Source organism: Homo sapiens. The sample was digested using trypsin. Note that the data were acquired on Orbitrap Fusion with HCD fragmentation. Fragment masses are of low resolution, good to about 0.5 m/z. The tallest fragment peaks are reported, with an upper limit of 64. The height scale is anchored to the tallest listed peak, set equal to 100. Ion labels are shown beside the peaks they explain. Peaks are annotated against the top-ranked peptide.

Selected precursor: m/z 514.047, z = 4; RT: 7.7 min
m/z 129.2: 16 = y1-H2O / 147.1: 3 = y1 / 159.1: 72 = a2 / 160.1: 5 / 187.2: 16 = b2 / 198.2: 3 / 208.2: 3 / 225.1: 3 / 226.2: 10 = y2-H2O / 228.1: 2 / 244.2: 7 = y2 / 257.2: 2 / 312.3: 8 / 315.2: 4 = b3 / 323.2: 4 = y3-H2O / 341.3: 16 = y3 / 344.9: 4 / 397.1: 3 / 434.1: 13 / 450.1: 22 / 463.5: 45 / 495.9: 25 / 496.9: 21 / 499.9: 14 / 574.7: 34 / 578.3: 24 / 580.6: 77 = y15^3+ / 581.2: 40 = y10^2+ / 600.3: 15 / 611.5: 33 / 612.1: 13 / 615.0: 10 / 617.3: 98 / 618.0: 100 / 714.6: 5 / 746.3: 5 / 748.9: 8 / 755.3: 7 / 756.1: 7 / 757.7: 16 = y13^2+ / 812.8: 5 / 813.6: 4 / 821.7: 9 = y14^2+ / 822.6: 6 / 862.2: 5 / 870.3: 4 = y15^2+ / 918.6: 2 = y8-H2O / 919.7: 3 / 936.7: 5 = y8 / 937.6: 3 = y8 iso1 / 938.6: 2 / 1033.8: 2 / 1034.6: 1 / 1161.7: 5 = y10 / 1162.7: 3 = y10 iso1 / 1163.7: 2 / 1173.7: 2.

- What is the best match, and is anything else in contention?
  SVQPQSHKPQPTRKLPPK
P(correct): 99%
Other possibilities: n/a